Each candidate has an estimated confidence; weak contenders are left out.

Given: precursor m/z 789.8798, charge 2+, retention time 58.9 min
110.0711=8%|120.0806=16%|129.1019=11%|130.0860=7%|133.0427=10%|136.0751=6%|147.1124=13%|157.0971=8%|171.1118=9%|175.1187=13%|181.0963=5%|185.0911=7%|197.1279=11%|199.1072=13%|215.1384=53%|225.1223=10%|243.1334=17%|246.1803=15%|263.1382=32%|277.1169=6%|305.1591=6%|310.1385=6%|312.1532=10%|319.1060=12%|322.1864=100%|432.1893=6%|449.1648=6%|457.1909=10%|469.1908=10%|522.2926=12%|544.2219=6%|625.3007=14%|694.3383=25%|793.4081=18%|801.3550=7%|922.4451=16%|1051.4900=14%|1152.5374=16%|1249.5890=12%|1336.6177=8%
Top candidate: EISPTEEVGDFEVK
Conf.: secure, 99%
Elemental formula: C69H107N15O27
Precursor error: -0.7 ppm
Matched intensity: 60%
Bonds covered: 10 of 13
Observed mass: 1577.745 Da
Matched peaks:
147.1124  y1
246.1803  y2
522.2926  y4
694.3383  y6
793.4081  y7
922.4451  y8
1051.4900  y9
1152.5374  y10
1249.5890  y11
625.3007  y11++
1336.6177  y12
243.1334  b2
129.1019  y1-H2O
130.0860  y1-NH3
225.1223  b2-H2O
312.1532  b3-H2O
215.1384  a2
157.0971  int VG
171.1118  int PT-CO
181.0963  int PT-H2O
185.0911  int SP
199.1072  int PT
277.1169  int FE
449.1648  int GDFE
457.1909  int PTEE
120.0806  imm(F)

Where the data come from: Origin (species): Homo sapiens. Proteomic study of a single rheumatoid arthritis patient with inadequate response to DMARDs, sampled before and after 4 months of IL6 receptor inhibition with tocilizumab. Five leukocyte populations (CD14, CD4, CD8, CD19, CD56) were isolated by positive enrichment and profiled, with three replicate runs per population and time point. Recorded for this sample: clinical group: rheumatoid arthritis; material: CD14+ monocytes; treatment: tocilizumab; time: 4 months; method: LC-MS/MS Q Exactive. Fragmentation mode: HCD.